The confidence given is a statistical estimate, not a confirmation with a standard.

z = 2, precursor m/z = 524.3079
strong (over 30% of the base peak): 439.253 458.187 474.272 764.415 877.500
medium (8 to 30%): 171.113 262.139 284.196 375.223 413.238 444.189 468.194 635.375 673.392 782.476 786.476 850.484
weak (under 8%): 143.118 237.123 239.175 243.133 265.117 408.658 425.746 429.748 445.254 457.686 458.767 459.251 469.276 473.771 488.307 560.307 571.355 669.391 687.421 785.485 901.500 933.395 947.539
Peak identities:
262.139 → y2 +DK
375.223 → y3 +L
488.307 → y4 +L
635.375 → y5 +F
764.415 → y6 +E
877.500 → y7 +I
439.253 → y7++
171.113 → b2 +AV
284.196 → b3 +I
413.238 → b4 +E
560.307 → b5 +F
673.392 → b6 +L
786.476 → b7 +L
901.500 → b8 +D
143.118 → a2
243.133 → internal IE
Top hit: AVIEFLLDK (99%)
Modifications: none
Calculated monoisotopic mass: 1046.6012 Da
Precursor mass error: +0.0 ppm
Matched intensity: 62%
Cleavages seen: 7 of 8
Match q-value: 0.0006
Source protein: Replication termination factor 2 (RTF2, Q9BY42)
Protein's organism: Homo sapiens
Precursor neutral mass: 1046.601 Da

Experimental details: Sample species: Homo sapiens. Recorded for this sample: extract: HLA ligand immunoaffinity purification; method: Orbitrap Fusion Lumos DDA. The peptides under study were measured in the absence of a protease digestion step. Fragmentation by CID.